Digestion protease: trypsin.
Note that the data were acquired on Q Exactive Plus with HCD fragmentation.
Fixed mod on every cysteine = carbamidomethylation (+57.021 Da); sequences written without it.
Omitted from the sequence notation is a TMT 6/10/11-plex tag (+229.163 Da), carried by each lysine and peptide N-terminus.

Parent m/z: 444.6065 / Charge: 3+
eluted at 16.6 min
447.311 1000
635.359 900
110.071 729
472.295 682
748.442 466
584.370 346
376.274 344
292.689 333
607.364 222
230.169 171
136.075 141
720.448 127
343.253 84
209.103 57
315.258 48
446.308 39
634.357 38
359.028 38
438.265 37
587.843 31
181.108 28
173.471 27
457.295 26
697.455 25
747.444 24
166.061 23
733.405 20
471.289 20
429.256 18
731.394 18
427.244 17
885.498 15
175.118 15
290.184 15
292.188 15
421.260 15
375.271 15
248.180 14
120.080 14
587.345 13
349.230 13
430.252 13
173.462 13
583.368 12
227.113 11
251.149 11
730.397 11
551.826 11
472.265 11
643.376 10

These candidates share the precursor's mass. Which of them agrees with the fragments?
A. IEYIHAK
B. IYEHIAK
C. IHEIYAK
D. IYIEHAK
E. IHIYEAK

A = IEYIHAK.

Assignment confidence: firm, 99%
Ions assigned: 447.311 -> y2; 635.359 -> b3; 110.071 -> imm. H; 472.295 -> b2; 748.442 -> b4; 584.370 -> y3; 376.274 -> y1; 292.689 -> y3++; 607.364 -> a3; 230.169 -> whole tag; 136.075 -> imm. Y; 720.448 -> a4; 343.253 -> b1; 209.103 -> int. HA; 315.258 -> a1; 181.108 -> int. HA-CO; 697.455 -> y4; 885.498 -> b5; 349.230 -> y4++; 251.149 -> int. IH